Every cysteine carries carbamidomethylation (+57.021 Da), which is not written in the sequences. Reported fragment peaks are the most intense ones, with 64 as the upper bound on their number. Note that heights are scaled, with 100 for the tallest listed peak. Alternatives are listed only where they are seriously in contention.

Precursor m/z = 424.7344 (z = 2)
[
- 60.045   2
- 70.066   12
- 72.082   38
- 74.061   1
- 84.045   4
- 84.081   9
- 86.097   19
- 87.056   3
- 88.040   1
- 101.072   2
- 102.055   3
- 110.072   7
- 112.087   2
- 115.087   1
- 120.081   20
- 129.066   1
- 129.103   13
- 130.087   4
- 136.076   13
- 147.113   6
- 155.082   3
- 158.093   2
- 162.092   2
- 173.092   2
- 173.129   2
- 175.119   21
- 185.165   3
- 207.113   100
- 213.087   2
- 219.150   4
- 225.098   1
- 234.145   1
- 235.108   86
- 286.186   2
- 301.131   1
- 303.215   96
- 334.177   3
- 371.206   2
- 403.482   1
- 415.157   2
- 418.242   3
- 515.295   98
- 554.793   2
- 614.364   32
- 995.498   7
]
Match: SFVPDKR (98%)
Formula: C38H61N11O11
Error: -1.1 ppm
Protein match: Biotin carboxylase (SMACR_09567, A0A8S8ZG96)
Organism: Sordaria macrospora
Precursor neutral mass: 847.454 Da
Peptide ends: one end was not made by the enzyme
Order taken from the database: S1-F2
Ion assignments:
[
- 60.045   2 = a1
- 70.066   12 = Imm-P
- 72.082   38 = Imm-V
- 74.061   1 = none
- 84.045   4 = none
- 84.081   9 = Imm-K-NH3
- 86.097   19 = none
- 87.056   3 = none
- 88.040   1 = Imm-D
- 101.072   2 = none
- 102.055   3 = none
- 110.072   7 = none
- 112.087   2 = Imm-R-NH3
- 115.087   1 = none
- 120.081   20 = Imm-F
- 129.066   1 = none
- 129.103   13 = none
- 130.087   4 = none
- 136.076   13 = none
- 147.113   6 = none
- 155.082   3 = none
- 158.093   2 = y1-NH3
- 162.092   2 = none
- 173.092   2 = none
- 173.129   2 = none
- 175.119   21 = y1
- 185.165   3 = none
- 207.113   100 = a2
- 213.087   2 = int(PD)
- 219.150   4 = none
- 225.098   1 = none
- 234.145   1 = none
- 235.108   86 = b2
- 286.186   2 = y2-NH3
- 301.131   1 = none
- 303.215   96 = y2
- 334.177   3 = b3
- 371.206   2 = none
- 403.482   1 = none
- 415.157   2 = none
- 418.242   3 = y3
- 515.295   98 = y4
- 554.793   2 = none
- 614.364   32 = y5
- 995.498   7 = none
]

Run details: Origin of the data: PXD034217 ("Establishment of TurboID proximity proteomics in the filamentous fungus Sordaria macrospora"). Sample from Sordaria macrospora. Mycelium ground in liquid nitrogen, lysed, SDS-denatured; biotinylated proteins enriched on Strep-Tactin Sepharose, short SDS-PAGE, in-gel trypsin digest, C18 StageTips; nanoLC C18 50 cm, Q Exactive HF, HCD, label-free quantification (MaxQuant). The sample: material: mycelium; medium: Sordaria Westergaard's medium with 50 nM biotin and 40 mg/L arginine; time: 4 days growth; treatment: biotin boost 10 µM, 30 min; extract: biotin affinity purification (Strep-Tactin). Enzymatic digestion was performed using trypsin. Acquired on Q Exactive HF. Multiply charged fragments may be listed at their singly charged m/z, since the data were charge-deconvoluted.